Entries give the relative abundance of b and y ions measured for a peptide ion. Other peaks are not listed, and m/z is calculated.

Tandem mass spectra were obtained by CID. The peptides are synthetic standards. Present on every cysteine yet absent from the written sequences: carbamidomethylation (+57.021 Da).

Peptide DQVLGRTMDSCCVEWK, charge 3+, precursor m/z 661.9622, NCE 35
m/z=244.093, rel_int=0.17, ann=b2; m/z=281.155, rel_int=0.01, ann=y4++; m/z=333.192, rel_int=0.04, ann=y2; m/z=335.188, rel_int=0.01, ann=b6++; m/z=343.161, rel_int=0.23, ann=b3;
m/z=361.171, rel_int=0.01, ann=y5++; m/z=441.186, rel_int=0.03, ann=y6++; m/z=451.232, rel_int=0.02, ann=b8++; m/z=456.245, rel_int=0.20, ann=b4; m/z=462.235, rel_int=0.04, ann=y3;
m/z=484.702, rel_int=0.04, ann=y7++; m/z=508.745, rel_int=0.01, ann=b9++; m/z=513.267, rel_int=0.09, ann=b5; m/z=542.215, rel_int=0.03, ann=y8++; m/z=561.303, rel_int=0.08, ann=y4;
m/z=607.736, rel_int=0.03, ann=y9++; m/z=632.276, rel_int=0.11, ann=b11++; m/z=669.368, rel_int=0.02, ann=b6; m/z=712.292, rel_int=0.02, ann=b12++; m/z=721.334, rel_int=0.05, ann=y5;
m/z=761.826, rel_int=0.04, ann=b13++; m/z=764.821, rel_int=0.60, ann=y12++; m/z=770.416, rel_int=0.02, ann=b7; m/z=821.363, rel_int=1.00, ann=y13++; m/z=826.347, rel_int=0.11, ann=b14++;
m/z=870.897, rel_int=0.94, ann=y14++; m/z=881.364, rel_int=0.02, ann=y6; m/z=901.456, rel_int=0.03, ann=b8; m/z=919.387, rel_int=0.10, ann=b15++; m/z=934.926, rel_int=0.02, ann=y15++;
m/z=968.396, rel_int=0.02, ann=y7; m/z=1016.483, rel_int=0.02, ann=b9; m/z=1083.423, rel_int=0.04, ann=y8; m/z=1103.515, rel_int=0.01, ann=b10; m/z=1214.464, rel_int=0.01, ann=y9;
m/z=1651.687, rel_int=0.01, ann=b14

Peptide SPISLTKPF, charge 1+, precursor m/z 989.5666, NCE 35
m/z=298.176, rel_int=0.04, ann=b3; m/z=385.208, rel_int=0.05, ann=b4; m/z=391.234, rel_int=0.04, ann=y3; m/z=492.282, rel_int=0.05, ann=y4; m/z=498.292, rel_int=0.18, ann=b5;
m/z=599.340, rel_int=0.57, ann=b6; m/z=605.366, rel_int=0.02, ann=y5; m/z=692.398, rel_int=0.13, ann=y6; m/z=727.435, rel_int=1.00, ann=b7; m/z=805.482, rel_int=0.03, ann=y7;
m/z=824.488, rel_int=0.09, ann=b8; m/z=902.535, rel_int=0.01, ann=y8

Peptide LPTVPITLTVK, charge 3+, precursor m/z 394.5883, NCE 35
m/z=147.113, rel_int=0.03, ann=y1; m/z=174.118, rel_int=0.01, ann=y3++; m/z=211.144, rel_int=0.05, ann=b2; m/z=230.660, rel_int=0.08, ann=y4++; m/z=246.181, rel_int=0.05, ann=y2;
m/z=281.184, rel_int=0.30, ann=y5++; m/z=312.192, rel_int=0.02, ann=b3; m/z=337.726, rel_int=0.05, ann=y6++; m/z=347.229, rel_int=0.23, ann=y3; m/z=386.252, rel_int=0.89, ann=y7++;
m/z=411.260, rel_int=0.27, ann=b4; m/z=435.787, rel_int=0.01, ann=y8++; m/z=460.313, rel_int=0.34, ann=y4; m/z=486.310, rel_int=0.01, ann=y9++; m/z=508.313, rel_int=0.50, ann=b5;
m/z=534.837, rel_int=0.01, ann=y10++; m/z=561.361, rel_int=1.00, ann=y5; m/z=621.397, rel_int=0.17, ann=b6; m/z=674.445, rel_int=0.10, ann=y6; m/z=722.445, rel_int=0.03, ann=b7;
m/z=771.497, rel_int=0.01, ann=y7; m/z=835.529, rel_int=0.01, ann=b8

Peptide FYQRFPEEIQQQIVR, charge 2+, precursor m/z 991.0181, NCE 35
m/z=311.139, rel_int=0.02, ann=b2; m/z=387.271, rel_int=0.04, ann=y3; m/z=439.198, rel_int=0.03, ann=b3; m/z=442.769, rel_int=0.01, ann=y7++; m/z=515.330, rel_int=0.04, ann=y4;
m/z=549.256, rel_int=0.01, ann=b8++; m/z=571.812, rel_int=0.01, ann=y9++; m/z=595.299, rel_int=0.27, ann=b4; m/z=605.798, rel_int=0.03, ann=b9++; m/z=620.338, rel_int=0.02, ann=y10++;
m/z=643.389, rel_int=0.04, ann=y5; m/z=669.828, rel_int=0.01, ann=b10++; m/z=693.872, rel_int=0.02, ann=y11++; m/z=733.857, rel_int=0.03, ann=b11++; m/z=742.367, rel_int=0.17, ann=b5;
m/z=771.447, rel_int=0.15, ann=y6; m/z=771.923, rel_int=0.15, ann=y12++; m/z=797.886, rel_int=0.06, ann=b12++; m/z=835.952, rel_int=0.03, ann=y13++; m/z=839.420, rel_int=0.02, ann=b6;
m/z=854.428, rel_int=0.04, ann=b13++; m/z=884.531, rel_int=0.38, ann=y7; m/z=903.962, rel_int=0.01, ann=b14++; m/z=917.484, rel_int=0.05, ann=y14++; m/z=968.462, rel_int=0.42, ann=b7;
m/z=1013.574, rel_int=0.31, ann=y8; m/z=1097.505, rel_int=0.37, ann=b8; m/z=1142.616, rel_int=0.04, ann=y9; m/z=1210.589, rel_int=0.19, ann=b9; m/z=1239.669, rel_int=1.00, ann=y10;
m/z=1338.648, rel_int=0.18, ann=b10; m/z=1386.738, rel_int=0.53, ann=y11; m/z=1466.706, rel_int=0.09, ann=b11; m/z=1594.765, rel_int=0.08, ann=b12; m/z=1707.849, rel_int=0.04, ann=b13;
m/z=1806.917, rel_int=0.26, ann=b14

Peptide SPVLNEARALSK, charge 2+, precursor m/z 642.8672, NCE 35
m/z=185.092, rel_int=0.03, ann=b2; m/z=234.145, rel_int=0.23, ann=y2; m/z=284.160, rel_int=0.35, ann=b3; m/z=323.206, rel_int=0.01, ann=y6++; m/z=347.229, rel_int=0.06, ann=y3;
m/z=387.727, rel_int=0.01, ann=y7++; m/z=397.245, rel_int=0.17, ann=b4; m/z=418.266, rel_int=0.12, ann=y4; m/z=434.238, rel_int=0.11, ann=b8++; m/z=444.749, rel_int=0.04, ann=y8++;
m/z=469.756, rel_int=0.24, ann=b9++; m/z=501.291, rel_int=0.26, ann=y9++; m/z=511.287, rel_int=0.09, ann=b5; m/z=526.298, rel_int=0.08, ann=b10++; m/z=550.825, rel_int=0.32, ann=y10++;
m/z=569.814, rel_int=0.13, ann=b11++; m/z=574.367, rel_int=0.16, ann=y5; m/z=599.351, rel_int=0.38, ann=y11++; m/z=645.404, rel_int=0.03, ann=y6; m/z=711.367, rel_int=0.03, ann=b7;
m/z=774.447, rel_int=0.30, ann=y7; m/z=867.468, rel_int=0.20, ann=b8; m/z=888.490, rel_int=1.00, ann=y8; m/z=938.505, rel_int=0.24, ann=b9; m/z=1001.574, rel_int=0.65, ann=y9;
m/z=1051.589, rel_int=0.82, ann=b10; m/z=1100.642, rel_int=0.16, ann=y10; m/z=1138.621, rel_int=0.38, ann=b11; m/z=1197.695, rel_int=0.01, ann=y11

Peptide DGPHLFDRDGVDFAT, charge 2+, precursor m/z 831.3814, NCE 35
m/z=338.171, rel_int=0.01, ann=y3; m/z=407.167, rel_int=0.04, ann=b4; m/z=453.198, rel_int=0.01, ann=y4; m/z=520.251, rel_int=0.06, ann=b5; m/z=552.266, rel_int=0.03, ann=y5;
m/z=571.759, rel_int=0.01, ann=y10++; m/z=605.286, rel_int=0.16, ann=b11++; m/z=609.288, rel_int=0.03, ann=y6; m/z=662.799, rel_int=0.25, ann=b12++; m/z=667.320, rel_int=0.05, ann=b6;
m/z=696.831, rel_int=0.06, ann=y12++; m/z=724.315, rel_int=0.01, ann=y7; m/z=736.334, rel_int=0.43, ann=b13++; m/z=745.357, rel_int=0.07, ann=y13++; m/z=771.852, rel_int=1.00, ann=b14++;
m/z=773.868, rel_int=0.70, ann=y14++; m/z=782.347, rel_int=0.08, ann=b7; m/z=880.416, rel_int=0.10, ann=y8; m/z=938.448, rel_int=0.06, ann=b8; m/z=995.443, rel_int=0.02, ann=y9;
m/z=1053.475, rel_int=0.08, ann=b9; m/z=1110.496, rel_int=0.01, ann=b10; m/z=1142.511, rel_int=0.17, ann=y10; m/z=1209.565, rel_int=0.06, ann=b11; m/z=1255.595, rel_int=0.07, ann=y11;
m/z=1324.592, rel_int=0.04, ann=b12; m/z=1392.654, rel_int=0.01, ann=y12; m/z=1471.660, rel_int=0.01, ann=b13; m/z=1542.697, rel_int=0.01, ann=b14

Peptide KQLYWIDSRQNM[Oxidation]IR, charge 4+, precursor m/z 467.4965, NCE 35
m/z=175.119, rel_int=0.03, ann=y1; m/z=218.123, rel_int=0.01, ann=y3++; m/z=257.161, rel_int=0.01, ann=b2; m/z=267.158, rel_int=0.01, ann=b4++; m/z=275.144, rel_int=0.01, ann=y4++;
m/z=288.203, rel_int=0.02, ann=y2; m/z=307.496, rel_int=0.01, ann=y7+++; m/z=339.174, rel_int=0.02, ann=y5++; m/z=345.838, rel_int=0.07, ann=y8+++; m/z=360.197, rel_int=0.20, ann=b5++;
m/z=370.245, rel_int=0.05, ann=b3; m/z=383.533, rel_int=0.29, ann=y9+++; m/z=397.549, rel_int=0.01, ann=b9+++; m/z=416.739, rel_int=0.32, ann=b6++; m/z=417.224, rel_int=0.32, ann=y6++;
m/z=435.238, rel_int=0.05, ann=y3; m/z=440.235, rel_int=0.07, ann=b10+++; m/z=445.559, rel_int=0.15, ann=y10+++; m/z=460.740, rel_int=0.09, ann=y7++; m/z=474.253, rel_int=0.02, ann=b7++;
m/z=499.914, rel_int=0.04, ann=y11+++; m/z=517.769, rel_int=0.01, ann=b8++; m/z=518.254, rel_int=1.00, ann=y8++; m/z=527.261, rel_int=0.03, ann=b12+++; m/z=533.308, rel_int=0.10, ann=b4;
m/z=537.608, rel_int=0.01, ann=y12+++; m/z=549.281, rel_int=0.03, ann=y4; m/z=564.956, rel_int=0.01, ann=b13+++; m/z=574.796, rel_int=0.46, ann=y9++; m/z=580.295, rel_int=0.14, ann=y13+++;
m/z=595.819, rel_int=0.01, ann=b9++; m/z=667.835, rel_int=0.05, ann=y10++; m/z=677.340, rel_int=0.01, ann=y5; m/z=719.388, rel_int=0.28, ann=b5; m/z=749.367, rel_int=0.01, ann=y11++;
m/z=790.388, rel_int=0.01, ann=b12++; m/z=832.472, rel_int=0.01, ann=b6; m/z=833.441, rel_int=0.02, ann=y6; m/z=869.938, rel_int=0.01, ann=y13++; m/z=947.499, rel_int=0.01, ann=b7;
m/z=1035.500, rel_int=0.01, ann=y8

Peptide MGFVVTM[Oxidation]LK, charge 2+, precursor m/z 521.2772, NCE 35
m/z=147.113, rel_int=0.01, ann=y1; m/z=189.069, rel_int=0.08, ann=b2; m/z=260.197, rel_int=0.04, ann=y2; m/z=304.178, rel_int=0.06, ann=y5++; m/z=336.138, rel_int=0.46, ann=b3;
m/z=353.712, rel_int=0.01, ann=y6++; m/z=407.232, rel_int=0.39, ann=y3; m/z=427.246, rel_int=0.16, ann=y7++; m/z=435.206, rel_int=0.36, ann=b4; m/z=455.757, rel_int=0.02, ann=y8++;
m/z=508.280, rel_int=0.47, ann=y4; m/z=534.274, rel_int=0.13, ann=b5; m/z=607.348, rel_int=1.00, ann=y5; m/z=635.322, rel_int=0.03, ann=b6; m/z=706.417, rel_int=0.59, ann=y6;
m/z=782.358, rel_int=0.03, ann=b7; m/z=853.485, rel_int=0.16, ann=y7; m/z=895.442, rel_int=0.06, ann=b8; m/z=910.507, rel_int=0.22, ann=y8

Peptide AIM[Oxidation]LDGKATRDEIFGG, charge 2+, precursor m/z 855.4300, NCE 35
m/z=280.129, rel_int=0.09, ann=y3; m/z=332.164, rel_int=0.35, ann=b3; m/z=393.213, rel_int=0.02, ann=y4; m/z=445.248, rel_int=0.08, ann=b4; m/z=459.242, rel_int=0.02, ann=b9++;
m/z=483.238, rel_int=0.05, ann=y9++; m/z=522.256, rel_int=0.11, ann=y5; m/z=537.292, rel_int=0.04, ann=b10++; m/z=547.285, rel_int=0.05, ann=y10++; m/z=560.275, rel_int=0.35, ann=b5;
m/z=617.296, rel_int=0.11, ann=b6; m/z=633.310, rel_int=0.15, ann=y12++; m/z=637.283, rel_int=0.07, ann=y6; m/z=659.327, rel_int=0.36, ann=b12++; m/z=689.852, rel_int=0.12, ann=y13++;
m/z=715.869, rel_int=0.46, ann=b13++; m/z=745.391, rel_int=0.15, ann=b7; m/z=763.369, rel_int=0.64, ann=y14++; m/z=789.403, rel_int=1.00, ann=b14++; m/z=793.384, rel_int=0.19, ann=y7;
m/z=816.428, rel_int=0.24, ann=b8; m/z=817.914, rel_int=0.76, ann=b15++; m/z=894.432, rel_int=0.33, ann=y8; m/z=917.476, rel_int=0.08, ann=b9; m/z=965.469, rel_int=0.55, ann=y9;
m/z=1073.577, rel_int=0.15, ann=b10; m/z=1093.564, rel_int=0.09, ann=y10; m/z=1150.585, rel_int=0.83, ann=y11; m/z=1188.604, rel_int=0.30, ann=b11; m/z=1265.612, rel_int=0.25, ann=y12;
m/z=1317.647, rel_int=0.10, ann=b12; m/z=1378.696, rel_int=0.19, ann=y13; m/z=1430.731, rel_int=0.07, ann=b13

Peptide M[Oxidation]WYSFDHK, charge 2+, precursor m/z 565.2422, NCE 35
m/z=284.172, rel_int=0.29, ann=y2; m/z=317.153, rel_int=0.02, ann=y5++; m/z=334.122, rel_int=0.32, ann=b2; m/z=398.685, rel_int=0.01, ann=y6++; m/z=399.199, rel_int=0.07, ann=y3;
m/z=491.725, rel_int=0.03, ann=y7++; m/z=492.189, rel_int=0.03, ann=b7++; m/z=497.185, rel_int=0.40, ann=b3; m/z=546.267, rel_int=0.10, ann=y4; m/z=584.217, rel_int=0.05, ann=b4;
m/z=633.299, rel_int=0.50, ann=y5; m/z=731.286, rel_int=0.02, ann=b5; m/z=796.362, rel_int=1.00, ann=y6; m/z=846.313, rel_int=0.29, ann=b6; m/z=982.442, rel_int=0.06, ann=y7;
m/z=983.372, rel_int=0.14, ann=b7

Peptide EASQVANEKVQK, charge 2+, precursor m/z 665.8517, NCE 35
m/z=201.087, rel_int=0.01, ann=b2; m/z=275.171, rel_int=0.03, ann=y2; m/z=288.119, rel_int=0.02, ann=b3; m/z=373.214, rel_int=0.01, ann=y6++; m/z=374.240, rel_int=0.01, ann=y3;
m/z=416.178, rel_int=0.02, ann=b4; m/z=458.267, rel_int=0.03, ann=y8++; m/z=479.235, rel_int=0.01, ann=b9++; m/z=502.335, rel_int=0.08, ann=y4; m/z=515.246, rel_int=0.02, ann=b5;
m/z=522.296, rel_int=0.12, ann=y9++; m/z=528.770, rel_int=0.02, ann=b10++; m/z=586.283, rel_int=0.09, ann=b6; m/z=592.799, rel_int=0.05, ann=b11++; m/z=601.330, rel_int=0.59, ann=y11++;
m/z=631.377, rel_int=1.00, ann=y5; m/z=700.326, rel_int=0.09, ann=b7; m/z=745.420, rel_int=0.01, ann=y6; m/z=816.457, rel_int=0.01, ann=y7; m/z=829.369, rel_int=0.02, ann=b8;
m/z=915.526, rel_int=0.26, ann=y8; m/z=957.464, rel_int=0.01, ann=b9; m/z=1043.584, rel_int=0.07, ann=y9; m/z=1056.532, rel_int=0.01, ann=b10; m/z=1130.616, rel_int=0.01, ann=y10;
m/z=1184.591, rel_int=0.10, ann=b11; m/z=1201.654, rel_int=0.06, ann=y11

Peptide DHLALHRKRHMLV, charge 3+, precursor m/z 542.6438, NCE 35
m/z=219.111, rel_int=0.01, ann=b4++; m/z=231.170, rel_int=0.02, ann=y2; m/z=250.138, rel_int=0.01, ann=y4++; m/z=253.093, rel_int=0.18, ann=b2; m/z=328.189, rel_int=0.01, ann=y5++;
m/z=344.182, rel_int=0.01, ann=b6++; m/z=362.211, rel_int=0.01, ann=y3; m/z=366.177, rel_int=0.08, ann=b3; m/z=422.233, rel_int=0.01, ann=b7++; m/z=437.214, rel_int=0.02, ann=b4;
m/z=470.287, rel_int=0.05, ann=y7++; m/z=486.280, rel_int=0.09, ann=b8++; m/z=499.270, rel_int=0.06, ann=y4; m/z=538.817, rel_int=0.01, ann=y8++; m/z=550.298, rel_int=0.01, ann=b5;
m/z=564.331, rel_int=0.02, ann=b9++; m/z=595.359, rel_int=0.12, ann=y9++; m/z=630.877, rel_int=0.40, ann=y10++; m/z=632.860, rel_int=0.04, ann=b10++; m/z=655.371, rel_int=0.02, ann=y5;
m/z=687.357, rel_int=1.00, ann=b6; m/z=687.419, rel_int=1.00, ann=y11++; m/z=698.381, rel_int=0.08, ann=b11++; m/z=783.466, rel_int=0.02, ann=y6; m/z=843.458, rel_int=0.01, ann=b7;
m/z=939.567, rel_int=0.01, ann=y7; m/z=971.553, rel_int=0.01, ann=b8; m/z=1127.654, rel_int=0.01, ann=b9

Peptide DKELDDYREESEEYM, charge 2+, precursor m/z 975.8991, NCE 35
m/z=313.122, rel_int=0.02, ann=y2; m/z=373.172, rel_int=0.04, ann=b3; m/z=440.190, rel_int=0.01, ann=b7++; m/z=442.164, rel_int=0.01, ann=y3; m/z=486.256, rel_int=0.06, ann=b4;
m/z=518.241, rel_int=0.01, ann=b8++; m/z=571.207, rel_int=0.01, ann=y4; m/z=582.762, rel_int=0.01, ann=b9++; m/z=601.283, rel_int=0.17, ann=b5; m/z=618.248, rel_int=0.01, ann=y9++;
m/z=647.283, rel_int=0.02, ann=b10++; m/z=658.239, rel_int=0.03, ann=y5; m/z=690.799, rel_int=0.04, ann=b11++; m/z=716.310, rel_int=0.24, ann=b6; m/z=733.275, rel_int=0.01, ann=y11++;
m/z=755.321, rel_int=0.11, ann=b12++; m/z=787.281, rel_int=0.03, ann=y6; m/z=819.842, rel_int=0.70, ann=b13++; m/z=854.338, rel_int=0.02, ann=y13++; m/z=879.373, rel_int=0.06, ann=b7;
m/z=901.374, rel_int=1.00, ann=b14++; m/z=916.324, rel_int=0.02, ann=y7; m/z=918.386, rel_int=0.35, ann=y14++; m/z=1035.474, rel_int=0.07, ann=b8; m/z=1072.425, rel_int=0.09, ann=y8;
m/z=1164.517, rel_int=0.06, ann=b9; m/z=1235.489, rel_int=0.51, ann=y9; m/z=1293.559, rel_int=0.20, ann=b10; m/z=1350.515, rel_int=0.31, ann=y10; m/z=1380.591, rel_int=0.05, ann=b11;
m/z=1465.542, rel_int=0.13, ann=y11; m/z=1509.634, rel_int=0.12, ann=b12; m/z=1578.626, rel_int=0.11, ann=y12; m/z=1638.677, rel_int=0.08, ann=b13; m/z=1707.669, rel_int=0.08, ann=y13;
m/z=1801.740, rel_int=0.01, ann=b14